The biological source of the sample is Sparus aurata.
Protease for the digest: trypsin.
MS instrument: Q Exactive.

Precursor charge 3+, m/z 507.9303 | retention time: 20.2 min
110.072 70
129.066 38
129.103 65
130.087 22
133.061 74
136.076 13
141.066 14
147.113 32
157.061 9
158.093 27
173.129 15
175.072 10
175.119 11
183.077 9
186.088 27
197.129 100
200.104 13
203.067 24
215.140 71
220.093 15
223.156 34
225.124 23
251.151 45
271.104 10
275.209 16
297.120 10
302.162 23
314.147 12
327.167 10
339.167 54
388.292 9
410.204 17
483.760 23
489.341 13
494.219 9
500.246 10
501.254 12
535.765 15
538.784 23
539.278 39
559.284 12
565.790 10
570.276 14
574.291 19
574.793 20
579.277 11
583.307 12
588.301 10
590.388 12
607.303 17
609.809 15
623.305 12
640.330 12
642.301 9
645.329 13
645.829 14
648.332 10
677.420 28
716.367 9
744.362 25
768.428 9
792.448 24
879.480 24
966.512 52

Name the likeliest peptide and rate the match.
EINAQSSDSTTLKK
Confidence in the match: very high
Next best: nothing close

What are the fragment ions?
129.10: y1-H2O
130.09: y1-NH3
147.11: y1
215.14: a2
225.12: b2-H2O
275.21: y2
314.15: int. NAQ
339.17: b3-H2O
388.29: y3
410.20: b4-H2O
483.76: y9²⁺
489.34: y4
538.78: y10-H2O²⁺
539.28: y10-NH3²⁺
574.79: y11-NH3²⁺
583.31: y11²⁺
590.39: y5
640.33: y12²⁺
677.42: y6
792.45: y7
879.48: y8
966.51: y9

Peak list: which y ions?
y1, y2, y3, y4, y5, y6, y7, y8, y9, y11 and y12.